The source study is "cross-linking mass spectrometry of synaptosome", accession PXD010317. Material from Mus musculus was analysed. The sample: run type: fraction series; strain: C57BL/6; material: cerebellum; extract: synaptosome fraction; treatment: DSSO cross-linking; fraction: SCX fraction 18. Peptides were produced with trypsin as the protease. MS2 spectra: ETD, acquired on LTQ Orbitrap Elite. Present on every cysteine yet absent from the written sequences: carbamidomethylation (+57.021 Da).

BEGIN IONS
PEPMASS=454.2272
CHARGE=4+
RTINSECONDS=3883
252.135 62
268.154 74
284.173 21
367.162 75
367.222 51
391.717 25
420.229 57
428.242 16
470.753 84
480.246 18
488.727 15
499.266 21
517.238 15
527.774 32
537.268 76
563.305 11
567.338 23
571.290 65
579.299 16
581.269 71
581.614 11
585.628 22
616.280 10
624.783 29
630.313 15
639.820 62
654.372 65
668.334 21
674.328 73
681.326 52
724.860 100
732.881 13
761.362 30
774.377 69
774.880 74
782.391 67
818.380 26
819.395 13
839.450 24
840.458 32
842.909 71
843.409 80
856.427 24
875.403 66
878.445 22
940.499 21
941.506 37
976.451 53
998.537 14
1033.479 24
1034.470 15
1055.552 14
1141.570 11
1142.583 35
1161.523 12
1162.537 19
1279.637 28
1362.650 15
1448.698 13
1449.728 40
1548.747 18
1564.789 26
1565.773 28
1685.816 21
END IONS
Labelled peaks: c2 (252.135); z2 (268.154); z5++ (284.173); c3 (367.162); z3 (367.222); z7++ (391.717); z8++ (420.229); z9++ (470.753); c4 (480.246); c10++ (488.727); z10++ (499.266); c11++ (517.238); z11++ (527.774); c5 (537.268); z5 (567.338); z12++ (571.290); c12++ (581.269); c13++ (624.783); z13++ (639.820); z6 (654.372); z14++ (668.334); c6 (674.328); c14++ (681.326); c7 (761.362); c16++ (774.377); c16++ isotope (774.880); z16++ (782.391); c8 (818.380); z8 (839.450); z8+H (840.458); c17++ (842.909); c17++ isotope (843.409); c9 (875.403); z9 (940.499); z9+H (941.506); c10 (976.451); c11 (1033.479); z11+H (1055.552); z12 (1141.570); z12+H (1142.583); c12 (1161.523); z13+H (1279.637)
Shortlist: {"SFDLGHSGGTGQSISVHK": "near certain"}
Modified residues: none; Elemental formula: C77H120N24O27; Calculated monoisotopic mass: 1812.8755 Da; Mass error: +2.3 ppm; Share of listed intensity explained: 79%; Cleavages seen: 16 of 17; Source protein: Cytospin-B (Specc1, Q5SXY1); Species: Mus musculus; Neutral mass: 1812.880 Da